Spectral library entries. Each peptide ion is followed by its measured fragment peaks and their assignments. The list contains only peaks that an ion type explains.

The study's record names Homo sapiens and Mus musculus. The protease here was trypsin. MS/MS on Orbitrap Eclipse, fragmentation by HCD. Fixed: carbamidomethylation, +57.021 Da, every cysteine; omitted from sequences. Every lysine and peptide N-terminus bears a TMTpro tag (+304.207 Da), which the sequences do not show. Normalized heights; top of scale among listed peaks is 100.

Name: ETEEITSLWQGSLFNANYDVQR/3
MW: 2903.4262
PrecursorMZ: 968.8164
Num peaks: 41
120.081 6 Imm-F
158.092 4 y_1-17
159.092 47 Imm-W
175.119 19 y_1
186.087 7 internal QG
228.134 4 internal VQ
262.118 4 internal FN
278.114 3 internal NY
286.151 6 y_2-17
303.178 7 y_2
305.215 4 intact tag
315.145 6 internal WQ
393.141 3 internal NYD
402.246 30 y_3
434.257 17 b_1
517.273 7 y_4
535.305 11 b_2
636.353 4 a_3
664.347 33 b_3
680.336 6 y_5
765.394 12 a_4
775.379 4 b_4-18
777.350 4 y_6-17
793.389 100 b_4
865.415 11 y_7
878.476 4 a_5
906.473 25 b_5
979.458 16 y_8
989.509 8 b_6-18
1007.520 15 b_6
1076.541 31 b_7-18
1094.552 13 b_7
1126.525 23 y_9
1189.624 14 b_8-18
1207.636 4 b_8
1239.610 7 y_10
1326.641 6 y_11
1366.643 3 y_12-17
1383.661 24 y_12
1494.698 6 y_13-17
1511.719 7 y_13
Assignment confidence: very high